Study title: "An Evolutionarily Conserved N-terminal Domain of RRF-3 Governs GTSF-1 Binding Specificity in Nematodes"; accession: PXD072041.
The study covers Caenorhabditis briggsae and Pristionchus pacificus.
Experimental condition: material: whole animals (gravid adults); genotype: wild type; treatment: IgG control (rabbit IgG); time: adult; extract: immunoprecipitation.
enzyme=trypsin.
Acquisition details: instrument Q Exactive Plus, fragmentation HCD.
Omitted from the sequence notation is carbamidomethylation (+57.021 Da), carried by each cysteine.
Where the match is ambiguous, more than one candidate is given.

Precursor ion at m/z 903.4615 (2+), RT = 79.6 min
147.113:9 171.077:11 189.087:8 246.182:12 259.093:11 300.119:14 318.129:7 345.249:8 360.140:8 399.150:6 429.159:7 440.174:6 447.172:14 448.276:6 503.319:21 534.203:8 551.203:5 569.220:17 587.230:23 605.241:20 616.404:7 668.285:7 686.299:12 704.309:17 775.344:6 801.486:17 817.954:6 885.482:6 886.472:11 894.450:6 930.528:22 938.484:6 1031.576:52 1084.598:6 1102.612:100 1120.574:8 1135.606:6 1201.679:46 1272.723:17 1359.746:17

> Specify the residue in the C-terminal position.
K = lysine.

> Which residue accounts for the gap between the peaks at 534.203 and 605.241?
The distance between the peaks is 71.038, which fits the residue mass of alanine (A), 71.037.

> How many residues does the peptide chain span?
The peptide is 18 residues long.

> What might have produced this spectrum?
- STEESAVATENAISAVVK, probability 99%

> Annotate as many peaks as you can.
147.113	y1
171.077	b2-H2O
189.087	b2
246.182	y2
259.093	EE internal
300.119	b3-H2O
318.129	b3
345.249	y3
360.140	TEE internal
429.159	b4-H2O
447.172	b4
503.319	y5
534.203	b5
587.230	b6-H2O
605.241	b6
616.404	y6
686.299	b7-H2O
704.309	b7
775.344	b8
801.486	y8
894.450	parent-H2O++
930.528	y9
1031.576	y10
1084.598	y11-H2O
1102.612	y11
1201.679	y12
1272.723	y13
1359.746	y14

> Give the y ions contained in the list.
y1, y2, y3, y5, y6, y8, y9, y10, y11, y12, y13 and y14.

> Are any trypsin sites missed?
Count: 0.

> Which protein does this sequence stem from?
Imb-3 (WBGene00111233, A0A454XY89, Pristionchus pacificus), residues 964 to 981.

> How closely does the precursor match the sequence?
The error is +1.7 ppm, given a calculated m/z of 903.4600.